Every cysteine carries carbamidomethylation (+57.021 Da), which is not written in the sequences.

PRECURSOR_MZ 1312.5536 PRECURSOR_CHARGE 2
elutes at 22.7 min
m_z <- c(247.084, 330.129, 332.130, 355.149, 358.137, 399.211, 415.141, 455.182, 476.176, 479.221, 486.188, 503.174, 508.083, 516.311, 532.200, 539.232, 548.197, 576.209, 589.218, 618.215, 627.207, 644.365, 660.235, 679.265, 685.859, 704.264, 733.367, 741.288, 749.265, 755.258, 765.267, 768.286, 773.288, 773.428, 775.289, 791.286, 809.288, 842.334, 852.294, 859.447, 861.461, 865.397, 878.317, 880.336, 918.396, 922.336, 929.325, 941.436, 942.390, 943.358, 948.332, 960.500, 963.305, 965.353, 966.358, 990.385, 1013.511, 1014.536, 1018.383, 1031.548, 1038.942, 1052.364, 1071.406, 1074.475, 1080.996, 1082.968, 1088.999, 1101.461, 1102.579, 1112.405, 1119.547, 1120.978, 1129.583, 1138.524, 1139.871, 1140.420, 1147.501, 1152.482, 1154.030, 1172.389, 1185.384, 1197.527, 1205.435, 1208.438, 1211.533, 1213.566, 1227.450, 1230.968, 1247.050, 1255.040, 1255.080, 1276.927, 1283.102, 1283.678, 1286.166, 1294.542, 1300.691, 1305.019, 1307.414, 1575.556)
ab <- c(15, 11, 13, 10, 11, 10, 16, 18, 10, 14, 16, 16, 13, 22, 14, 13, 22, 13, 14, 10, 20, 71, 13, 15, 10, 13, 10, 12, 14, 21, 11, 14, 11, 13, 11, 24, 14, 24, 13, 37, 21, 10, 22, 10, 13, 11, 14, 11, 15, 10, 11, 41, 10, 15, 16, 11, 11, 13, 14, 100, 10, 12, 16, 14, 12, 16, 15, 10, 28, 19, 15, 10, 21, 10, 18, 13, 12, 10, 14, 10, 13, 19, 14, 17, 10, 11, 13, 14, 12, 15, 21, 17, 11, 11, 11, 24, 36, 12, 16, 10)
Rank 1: MAEESSSSSSSSS(+79.97)PTAATSQQQQLK
Confidence: 0.40
Other candidates: MAEESSSSSSS(+79.97)SSPTAATSQQQQLK (0.10); MAEESSSSSS(+79.97)SSSPTAATSQQQQLK (0.10); MAEESSSSS(+79.97)SSSSPTAATSQQQQLK (0.10)
Measured neutral mass: 2623.093 Da
Ion assignments (top candidate):
- 1031.55: y9
- 644.37: y5
- 960.50: y8
- 859.45: y7
- 1300.69: y12
- 1102.58: y10
- 791.29: b8-H2O
- 878.32: b9-H2O
- 516.31: y4
- 548.20: b5
- 966.36: b10-H2O M+1
- 965.35: b10-H2O
- 809.29: b8
- 332.13: b3
- 704.26: b7-H2O
- 1014.54: y9-NH3
- 1247.05: y24++
- 1052.36: b11-H2O
- 330.13: AEE internal
- 1283.68: y12-NH3
- 1038.94: y20++
- 1575.56: b16-H2O
- 1211.53: y23++

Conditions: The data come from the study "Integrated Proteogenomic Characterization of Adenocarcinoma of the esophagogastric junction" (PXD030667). The biological source of the sample is Homo sapiens. For digestion, trypsin was used. Tandem mass spectra were obtained on autoflex.